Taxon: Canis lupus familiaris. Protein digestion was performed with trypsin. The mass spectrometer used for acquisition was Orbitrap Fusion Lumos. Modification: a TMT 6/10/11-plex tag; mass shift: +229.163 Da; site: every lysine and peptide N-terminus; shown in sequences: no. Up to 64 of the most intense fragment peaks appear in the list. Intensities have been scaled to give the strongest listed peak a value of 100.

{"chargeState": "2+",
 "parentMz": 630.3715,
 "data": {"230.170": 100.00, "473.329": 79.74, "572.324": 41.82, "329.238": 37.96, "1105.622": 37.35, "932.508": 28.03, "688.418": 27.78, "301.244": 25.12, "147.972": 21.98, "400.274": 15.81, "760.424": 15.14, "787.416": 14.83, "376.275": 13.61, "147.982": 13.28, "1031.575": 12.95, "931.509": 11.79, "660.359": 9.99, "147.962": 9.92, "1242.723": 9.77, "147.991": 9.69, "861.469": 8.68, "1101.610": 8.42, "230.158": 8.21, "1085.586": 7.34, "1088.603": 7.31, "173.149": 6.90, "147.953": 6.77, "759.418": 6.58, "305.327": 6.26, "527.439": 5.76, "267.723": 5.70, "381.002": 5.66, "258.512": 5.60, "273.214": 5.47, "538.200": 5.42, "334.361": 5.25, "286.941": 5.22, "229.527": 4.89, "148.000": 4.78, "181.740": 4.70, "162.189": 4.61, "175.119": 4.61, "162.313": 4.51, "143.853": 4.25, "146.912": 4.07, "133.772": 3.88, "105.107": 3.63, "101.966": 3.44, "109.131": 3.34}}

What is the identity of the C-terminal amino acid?
It is lysine (K).

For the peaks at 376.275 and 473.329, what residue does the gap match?
The residue mass of proline (P) is 97.053, which matches the gap of 97.054.

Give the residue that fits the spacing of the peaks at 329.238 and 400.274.
Spacing 71.036 -> alanine (A), residue mass 71.037.

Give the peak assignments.
cleaved tag (230.170), a1 (301.244), b1 (329.238), y1 (376.275), b2 (400.274), y2 (473.329), b4 (572.324), y4 (688.418), a6 (759.418), b6 (787.416), y7 (931.509)

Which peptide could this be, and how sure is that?
VAGDSQPK
Estimated probability: 0.98

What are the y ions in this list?
y1, y2, y4 and y7.

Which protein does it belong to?
Signal recognition particle subunit SRP72 (SRP72, P33731), residues 537 to 544.

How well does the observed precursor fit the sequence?
Theory gives m/z 630.3716; the error is then -0.2 ppm.